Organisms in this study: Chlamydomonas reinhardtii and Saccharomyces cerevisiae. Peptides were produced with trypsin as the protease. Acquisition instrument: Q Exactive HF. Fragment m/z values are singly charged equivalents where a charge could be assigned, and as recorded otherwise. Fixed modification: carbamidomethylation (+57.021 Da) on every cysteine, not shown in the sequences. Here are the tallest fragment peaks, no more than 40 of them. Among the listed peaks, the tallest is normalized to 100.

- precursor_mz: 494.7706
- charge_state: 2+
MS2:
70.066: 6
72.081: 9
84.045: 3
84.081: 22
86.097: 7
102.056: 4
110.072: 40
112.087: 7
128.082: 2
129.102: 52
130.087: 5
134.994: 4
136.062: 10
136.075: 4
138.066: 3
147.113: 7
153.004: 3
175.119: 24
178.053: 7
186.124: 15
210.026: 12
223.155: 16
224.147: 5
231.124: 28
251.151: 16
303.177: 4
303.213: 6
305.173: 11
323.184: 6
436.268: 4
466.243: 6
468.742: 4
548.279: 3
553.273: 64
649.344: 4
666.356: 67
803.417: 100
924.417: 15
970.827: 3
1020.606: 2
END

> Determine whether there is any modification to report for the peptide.
None.

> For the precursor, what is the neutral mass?
Evaluating 2 × (m/z − 1.00728) gives 987.527 Da.

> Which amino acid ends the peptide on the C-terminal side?
Arginine, written R.

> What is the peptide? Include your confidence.
GKHLSYQR (0.99)

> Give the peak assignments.
imm Q-NH3 = 84.045; imm K-NH3 = 84.081; imm L/I = 86.097; imm H = 110.072; imm R-NH3 = 112.087; imm Y = 136.075; y1 = 175.119; b2 = 186.124; internal HL-CO = 223.155; internal HL = 251.151; y2 = 303.177; b3-H2O = 305.173; b3 = 323.184; b4 = 436.268; y3 = 466.243; y4 = 553.273; y5 = 666.356; y6 = 803.417

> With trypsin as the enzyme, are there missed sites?
1 skipped, after K2.

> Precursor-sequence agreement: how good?
Compared with the calculated m/z (494.7698), the error amounts to +1.7 ppm.

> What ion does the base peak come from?
At m/z 803.417 the ion is y6, which denotes the last 6 residues (HLSYQR), charge 1+.

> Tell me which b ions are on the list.
b2, b3 and b4.